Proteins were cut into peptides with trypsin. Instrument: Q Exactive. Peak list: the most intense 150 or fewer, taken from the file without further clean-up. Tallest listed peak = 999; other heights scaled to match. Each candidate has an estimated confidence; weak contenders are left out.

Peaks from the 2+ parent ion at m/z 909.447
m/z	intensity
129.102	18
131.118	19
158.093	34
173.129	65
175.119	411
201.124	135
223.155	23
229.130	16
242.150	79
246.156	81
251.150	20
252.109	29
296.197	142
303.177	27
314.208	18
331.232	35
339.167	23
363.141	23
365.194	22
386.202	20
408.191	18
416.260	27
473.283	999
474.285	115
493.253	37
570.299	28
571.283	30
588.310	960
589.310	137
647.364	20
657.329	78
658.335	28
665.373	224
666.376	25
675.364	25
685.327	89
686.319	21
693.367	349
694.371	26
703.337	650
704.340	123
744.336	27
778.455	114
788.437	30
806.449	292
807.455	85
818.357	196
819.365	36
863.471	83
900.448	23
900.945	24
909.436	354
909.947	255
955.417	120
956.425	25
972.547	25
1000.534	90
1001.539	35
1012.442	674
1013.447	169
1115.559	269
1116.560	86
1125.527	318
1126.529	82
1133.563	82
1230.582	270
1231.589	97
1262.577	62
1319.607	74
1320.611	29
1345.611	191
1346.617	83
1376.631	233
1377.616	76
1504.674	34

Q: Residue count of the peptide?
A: Peptide length = 18 residues.

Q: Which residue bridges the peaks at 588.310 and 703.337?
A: The distance between the peaks is 115.027, which fits the residue mass of asparagine (N) with deamidation, 115.027.

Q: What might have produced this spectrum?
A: LSIQGGHLGHDN(deam)N(deam)GGIAR (near certain)

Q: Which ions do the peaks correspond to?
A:
* 158.093 = y1-NH3
* 173.129 = a2
* 175.119 = y1
* 201.124 = b2
* 223.155 = internal HL-CO
* 229.130 = y2-NH3
* 242.150 = internal IQ
* 246.156 = y2
* 251.150 = internal HL
* 252.109 = internal GGH
* 296.197 = b3-H2O
* 314.208 = b3
* 365.194 = internal GGHL
* 386.202 = internal SIQG
* 416.260 = y4
* 473.283 = y5
* 474.285 = y5 iso1
* 571.283 = y6-NH3
* 588.310 = y6
* 589.310 = y6 iso1
* 665.373 = a7
* 666.376 = a7 iso1
* 675.364 = b7-H2O
* 693.367 = b7
* 694.371 = b7 iso1
* 703.337 = y7
* 704.340 = y7 iso1
* 744.336 = y15-NH3++
* 778.455 = a8
* 788.437 = b8-H2O
* 806.449 = b8
* 807.455 = b8 iso1
* 818.357 = y8
* 819.365 = y8 iso1
* 863.471 = b9
* 900.448 = p-H2O++
* 900.945 = p-H2O++ iso1
* 955.417 = y9
* 956.425 = y9 iso1
* 1000.534 = b10
* 1001.539 = b10 iso1
* 1012.442 = y10
* 1013.447 = y10 iso1
* 1115.559 = b11
* 1116.560 = b11 iso1
* 1125.527 = y11
* 1126.529 = y11 iso1
* 1230.582 = b12
* 1231.589 = b12 iso1
* 1262.577 = y12
* 1319.607 = y13
* 1320.611 = y13 iso1
* 1345.611 = b13
* 1346.617 = b13 iso1
* 1376.631 = y14
* 1504.674 = y15